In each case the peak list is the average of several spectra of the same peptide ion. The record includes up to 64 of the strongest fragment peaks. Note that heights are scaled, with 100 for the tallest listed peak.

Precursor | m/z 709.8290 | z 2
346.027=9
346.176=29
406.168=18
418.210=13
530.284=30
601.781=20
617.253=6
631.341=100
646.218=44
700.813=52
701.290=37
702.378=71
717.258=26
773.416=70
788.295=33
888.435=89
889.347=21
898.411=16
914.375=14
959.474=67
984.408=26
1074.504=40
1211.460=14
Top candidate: SEGADADAATLAGGGR
Match probability: 99%
Modified residues: none | Chemical formula: C55H91N19O25 | Backbone bonds with an ion: 9 of 15 | Order not fixed by the main ion series: S1-E2, G3-A4, L11-A12, G13-R16
Annotated peaks: {"y4": 346.176, "y6": 530.284, "y14++": 601.781, "y7": 631.341, "b7": 646.218, "parent-H2O++": 700.813, "parent-NH3++": 701.290, "y8": 702.378, "b8": 717.258, "y9": 773.416, "b9": 788.295, "y10": 888.435, "b10": 889.347, "y11": 959.474, "b11-H2O": 984.408, "y12": 1074.504}

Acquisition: The analysed material came from Zea mays. Spectra were acquired by CID fragmentation.